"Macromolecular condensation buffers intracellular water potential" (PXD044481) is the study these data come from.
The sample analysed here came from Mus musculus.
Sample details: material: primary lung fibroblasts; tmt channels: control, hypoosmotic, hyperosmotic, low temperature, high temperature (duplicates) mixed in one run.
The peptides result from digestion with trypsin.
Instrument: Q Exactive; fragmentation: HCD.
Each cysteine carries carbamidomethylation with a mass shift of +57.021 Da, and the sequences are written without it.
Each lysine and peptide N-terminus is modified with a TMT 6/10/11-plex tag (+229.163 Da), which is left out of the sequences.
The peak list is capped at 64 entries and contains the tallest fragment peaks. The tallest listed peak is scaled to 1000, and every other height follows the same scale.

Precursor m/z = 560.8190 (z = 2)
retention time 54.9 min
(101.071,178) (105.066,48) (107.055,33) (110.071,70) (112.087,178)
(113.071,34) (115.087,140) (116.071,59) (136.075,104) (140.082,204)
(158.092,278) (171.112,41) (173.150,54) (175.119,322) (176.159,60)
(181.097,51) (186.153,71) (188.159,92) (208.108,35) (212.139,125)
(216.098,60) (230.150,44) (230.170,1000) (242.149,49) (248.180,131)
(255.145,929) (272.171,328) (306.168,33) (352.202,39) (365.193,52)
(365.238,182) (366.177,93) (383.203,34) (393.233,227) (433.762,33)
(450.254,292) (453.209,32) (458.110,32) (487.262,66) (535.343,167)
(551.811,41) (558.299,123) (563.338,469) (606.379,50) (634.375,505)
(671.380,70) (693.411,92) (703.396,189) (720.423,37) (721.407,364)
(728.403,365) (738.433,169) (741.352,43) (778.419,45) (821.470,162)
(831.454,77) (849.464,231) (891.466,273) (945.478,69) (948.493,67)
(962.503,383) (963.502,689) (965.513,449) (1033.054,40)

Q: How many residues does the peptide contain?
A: 8 residues in total.

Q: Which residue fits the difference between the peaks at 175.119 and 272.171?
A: Delta = 97.052; match: proline (P) (residue mass 97.053).

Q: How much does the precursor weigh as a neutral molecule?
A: It comes to 1119.623 Da, via (m/z − 1.00728) × 2.

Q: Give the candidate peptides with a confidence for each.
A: YGLASQPR (high, 99%)

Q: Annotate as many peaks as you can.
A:
230.170 → intact tag
255.145 → y2-NH3
634.375 → b4
563.338 → b3
728.403 → y7
721.407 → b5
272.171 → y2
175.119 → y1
450.254 → b2
158.092 → y1-NH3
849.464 → b6
393.233 → b1
703.396 → b5-H2O
365.238 → a1
112.087 → immonium R-NH3
101.071 → immonium Q
535.343 → a3
821.470 → a6
558.299 → y5
136.075 → immonium Y
693.411 → a5
831.454 → b6-H2O
671.380 → y6
487.262 → y4
216.098 → int. SQ
606.379 → a4
242.149 → int. GLA
171.112 → int. GL
551.811 → prec-H2O^2
383.203 → y3-NH3

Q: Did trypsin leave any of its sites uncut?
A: Missed sites: 0.